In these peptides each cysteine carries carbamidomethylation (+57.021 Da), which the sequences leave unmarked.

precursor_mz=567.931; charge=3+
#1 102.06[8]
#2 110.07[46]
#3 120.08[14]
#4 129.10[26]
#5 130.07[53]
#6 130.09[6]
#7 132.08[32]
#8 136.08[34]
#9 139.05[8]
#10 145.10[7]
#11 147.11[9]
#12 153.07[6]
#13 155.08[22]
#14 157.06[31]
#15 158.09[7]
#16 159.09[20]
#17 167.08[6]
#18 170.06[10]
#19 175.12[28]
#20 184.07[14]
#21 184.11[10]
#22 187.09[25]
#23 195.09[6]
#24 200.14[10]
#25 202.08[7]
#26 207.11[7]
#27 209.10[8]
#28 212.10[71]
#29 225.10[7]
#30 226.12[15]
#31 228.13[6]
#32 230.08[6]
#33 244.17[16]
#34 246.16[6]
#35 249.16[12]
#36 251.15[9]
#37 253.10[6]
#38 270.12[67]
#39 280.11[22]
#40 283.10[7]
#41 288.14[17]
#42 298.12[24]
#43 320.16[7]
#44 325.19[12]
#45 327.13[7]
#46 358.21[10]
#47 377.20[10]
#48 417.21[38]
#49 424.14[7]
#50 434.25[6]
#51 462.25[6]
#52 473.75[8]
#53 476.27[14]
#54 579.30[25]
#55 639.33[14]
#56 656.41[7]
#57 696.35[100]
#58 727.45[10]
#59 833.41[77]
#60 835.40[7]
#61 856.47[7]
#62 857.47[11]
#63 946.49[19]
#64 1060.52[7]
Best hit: EWNDPNIHGYVMAR - 0.99
Formula: C75H108N22O22S | Monoisotopic mass: 1700.7729 Da | Protein match: S-adenosyl-L-methionine-dependent methyltransferase (NCU04910, Q7S3V7) | Neutral mass: 1700.771 Da | Residues whose order the peaks leave open: E1-D4
Assignments: 102.06 a1 | 110.07 immonium H | 136.08 immonium Y | 158.09 y1-NH3 | 159.09 immonium W | 175.12 y1 | 184.11 int(PN-CO) | 195.09 int(HG) | 200.14 int(NI-CO) | 202.08 int(ND-CO) | 212.10 int(PN) | 228.13 int(NI) | 230.08 int(ND) | 246.16 y2 | 251.15 int(IH) | 288.14 a2 | 298.12 b2-H2O | 320.16 int(GYV) | 325.19 int(PNI) | 327.13 int(NDP) | 377.20 y3 | 417.21 y7 2+ | 462.25 int(PNIH) | 473.75 y8 2+ | 476.27 y4 | 579.30 y10 2+ | 639.33 y5 | 696.35 y6 | 833.41 y7 | 946.49 y8 | 1060.52 y9

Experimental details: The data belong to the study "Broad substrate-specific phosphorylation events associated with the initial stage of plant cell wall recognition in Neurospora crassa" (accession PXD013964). Sample species: Neurospora crassa. The sample: strain: FGSC 2489; genotype: wild type; medium: Vogel's salts, pre-grown on 2% sucrose; treatment: D-xylose; dose: 2 mM; time: 2 minute. Enzyme used for proteolysis: trypsin. Mass spectrometer used: Q Exactive.